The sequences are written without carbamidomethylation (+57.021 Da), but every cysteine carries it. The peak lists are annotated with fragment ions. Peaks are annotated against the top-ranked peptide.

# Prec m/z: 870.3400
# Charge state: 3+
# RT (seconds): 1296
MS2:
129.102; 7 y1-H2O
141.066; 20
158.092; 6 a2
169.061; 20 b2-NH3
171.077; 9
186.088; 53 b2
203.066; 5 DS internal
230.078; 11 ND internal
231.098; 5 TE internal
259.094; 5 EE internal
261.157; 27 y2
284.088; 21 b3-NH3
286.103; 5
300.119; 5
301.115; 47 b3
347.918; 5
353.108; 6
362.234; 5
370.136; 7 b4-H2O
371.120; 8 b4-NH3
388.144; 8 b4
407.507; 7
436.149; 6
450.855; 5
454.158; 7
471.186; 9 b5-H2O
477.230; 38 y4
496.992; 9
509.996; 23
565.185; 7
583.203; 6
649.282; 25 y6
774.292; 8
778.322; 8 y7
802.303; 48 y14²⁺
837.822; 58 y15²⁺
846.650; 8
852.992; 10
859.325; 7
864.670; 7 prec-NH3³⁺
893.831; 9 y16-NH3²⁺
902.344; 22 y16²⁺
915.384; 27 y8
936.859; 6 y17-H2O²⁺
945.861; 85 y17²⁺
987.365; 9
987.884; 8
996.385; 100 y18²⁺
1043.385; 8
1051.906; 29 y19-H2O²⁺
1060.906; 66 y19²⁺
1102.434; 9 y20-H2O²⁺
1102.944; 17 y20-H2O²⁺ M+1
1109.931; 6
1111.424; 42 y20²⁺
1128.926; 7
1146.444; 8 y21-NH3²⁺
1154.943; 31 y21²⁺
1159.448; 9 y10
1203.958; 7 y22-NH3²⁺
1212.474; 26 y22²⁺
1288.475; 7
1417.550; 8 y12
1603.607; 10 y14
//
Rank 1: ANDSTETSEAGEEEEDHEGDSENK (0.99)
Chemical formula: C99H149N29O54
Calculated monoisotopic mass: 2607.9805 Da
Share of listed intensity explained: 82%
Backbone bonds with an ion: 16 of 23
Measured neutral mass: 2607.998 Da

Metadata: The material is from Homo sapiens. Fragmentation was done with HCD.